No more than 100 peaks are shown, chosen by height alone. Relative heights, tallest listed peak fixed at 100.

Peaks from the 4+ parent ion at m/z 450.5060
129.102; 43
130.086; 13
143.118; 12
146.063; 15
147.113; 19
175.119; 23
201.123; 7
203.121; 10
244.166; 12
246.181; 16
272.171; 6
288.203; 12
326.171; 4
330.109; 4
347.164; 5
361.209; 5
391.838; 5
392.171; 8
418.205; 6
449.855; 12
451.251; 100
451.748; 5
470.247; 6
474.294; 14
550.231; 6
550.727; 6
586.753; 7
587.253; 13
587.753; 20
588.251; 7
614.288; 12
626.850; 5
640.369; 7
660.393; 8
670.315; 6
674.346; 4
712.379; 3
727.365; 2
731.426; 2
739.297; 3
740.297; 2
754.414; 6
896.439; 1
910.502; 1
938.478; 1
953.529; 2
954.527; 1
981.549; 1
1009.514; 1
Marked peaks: 129.10 is y1-H2O; 130.09 is y1-NH3; 147.11 is y1; 246.18 is y2; 361.21 is y3; 474.29 is y4; 660.39 is y6; 731.43 is y7; 981.55 is b10
Peptide: GKGKPQNLSASASVLDVK 90%
Modified residues: none; Molecular formula: C77H135N23O26; Precursor error: +0.0 ppm; Explained intensity: 25%; Backbone bonds with an ion: 7 of 17; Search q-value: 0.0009; From protein: Sal-like protein 4 (Sall4, Q8BX22); Residues: 360-377

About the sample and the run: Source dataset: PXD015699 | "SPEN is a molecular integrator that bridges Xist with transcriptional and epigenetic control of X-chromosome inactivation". The biological material was derived from Mus musculus. Digestion was done with trypsin. For these measurements the instrument was Q Exactive HF-X and fragmentation was done by HCD.